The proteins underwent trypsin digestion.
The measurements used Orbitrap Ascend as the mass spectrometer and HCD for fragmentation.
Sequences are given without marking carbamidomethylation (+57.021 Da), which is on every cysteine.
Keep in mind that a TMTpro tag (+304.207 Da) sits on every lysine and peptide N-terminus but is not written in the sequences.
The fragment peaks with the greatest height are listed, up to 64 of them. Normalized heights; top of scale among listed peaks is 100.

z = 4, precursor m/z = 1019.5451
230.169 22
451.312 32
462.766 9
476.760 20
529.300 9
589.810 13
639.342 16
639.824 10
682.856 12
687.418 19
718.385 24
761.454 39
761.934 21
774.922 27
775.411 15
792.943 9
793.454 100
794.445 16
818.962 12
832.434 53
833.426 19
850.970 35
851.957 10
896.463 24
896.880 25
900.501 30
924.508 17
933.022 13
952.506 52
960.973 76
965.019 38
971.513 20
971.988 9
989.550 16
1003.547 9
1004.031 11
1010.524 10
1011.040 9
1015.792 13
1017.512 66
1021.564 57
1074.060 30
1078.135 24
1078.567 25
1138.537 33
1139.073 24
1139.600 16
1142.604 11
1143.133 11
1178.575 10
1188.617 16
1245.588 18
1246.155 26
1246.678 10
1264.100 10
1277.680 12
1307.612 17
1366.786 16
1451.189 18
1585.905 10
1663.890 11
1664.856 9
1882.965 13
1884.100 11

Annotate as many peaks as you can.
451.312 y1, 687.418 y6++, 1585.905 y8, 793.454 y8++, 529.300 y8+++, 850.970 y9++, 900.501 y10++, 965.019 y11++, 1021.564 y12++, 952.506 b5, 476.760 b5++, 589.810 b7++, 1277.680 b8, 639.342 b8++, 682.856 b9++, 718.385 b10++, 774.922 b11++, 1663.890 b12, 832.434 b12++, 896.463 b13++, 960.973 b14++, 1017.512 b15++, 1074.060 b16++, 761.454 y8-CH4SO++, 933.022 y11-CH4SO++, 1003.547 parent-CH4SO++++

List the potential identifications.
RDNYVPEVSALDQEIIEVDPDTKEM[Oxidation]LK 0.99

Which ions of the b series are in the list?
b5, b7, b8, b9, b10, b11, b12, b13, b14, b15 and b16.

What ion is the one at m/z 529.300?
m/z 529.300 is due to y8+++, that is, the last 8 residues (PDTKEMLK), charge 3+.

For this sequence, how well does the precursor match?
-3.4 ppm, based on a calculated m/z of 1019.5486.